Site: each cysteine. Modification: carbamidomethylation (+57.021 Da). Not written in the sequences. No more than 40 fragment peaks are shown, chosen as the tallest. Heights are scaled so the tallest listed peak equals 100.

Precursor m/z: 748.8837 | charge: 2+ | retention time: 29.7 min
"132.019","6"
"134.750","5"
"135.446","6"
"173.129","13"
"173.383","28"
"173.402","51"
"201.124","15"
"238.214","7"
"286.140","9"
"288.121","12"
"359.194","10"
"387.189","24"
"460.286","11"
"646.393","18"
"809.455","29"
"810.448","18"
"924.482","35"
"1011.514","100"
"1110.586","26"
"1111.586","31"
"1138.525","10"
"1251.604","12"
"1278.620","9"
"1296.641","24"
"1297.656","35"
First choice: VTGEVSN[+0.9840]YSVTLAR
P(correct): 98%
Error: +0.7 ppm; Share of listed intensity explained: 72%; Backbone bonds with an ion: 9 of 13; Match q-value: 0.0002; Protein: Heme-binding protein A (hbpA, A0A0D8FTQ9); Residues: 203-216; Measured neutral mass: 1495.753 Da; Order taken from the database: V1-T2, G3-E4, S9-V10, A13-R14
Identified fragments:
"132.019","6" = unknown
"134.750","5" = unknown
"135.446","6" = unknown
"173.129","13" = a2
"173.383","28" = unknown
"173.402","51" = unknown
"201.124","15" = b2
"238.214","7" = unknown
"286.140","9" = internal GEV
"288.121","12" = internal TGE
"359.194","10" = a4
"387.189","24" = b4
"460.286","11" = y4
"646.393","18" = y6
"809.455","29" = y7
"810.448","18" = unknown
"924.482","35" = y8
"1011.514","100" = y9
"1110.586","26" = y10
"1111.586","31" = y10 13C
"1138.525","10" = b11
"1251.604","12" = b12
"1278.620","9" = y12-H2O
"1296.641","24" = y12
"1297.656","35" = unknown

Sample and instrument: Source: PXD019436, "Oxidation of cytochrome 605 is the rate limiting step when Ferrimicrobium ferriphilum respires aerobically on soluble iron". The sample was sourced from Ferrimicrobium acidiphilum DSM 19497. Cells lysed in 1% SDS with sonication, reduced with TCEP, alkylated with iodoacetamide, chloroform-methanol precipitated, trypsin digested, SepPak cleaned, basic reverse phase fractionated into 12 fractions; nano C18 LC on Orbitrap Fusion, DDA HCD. Protease for the digest: trypsin. Which instrument and fragmentation? Orbitrap Fusion and HCD.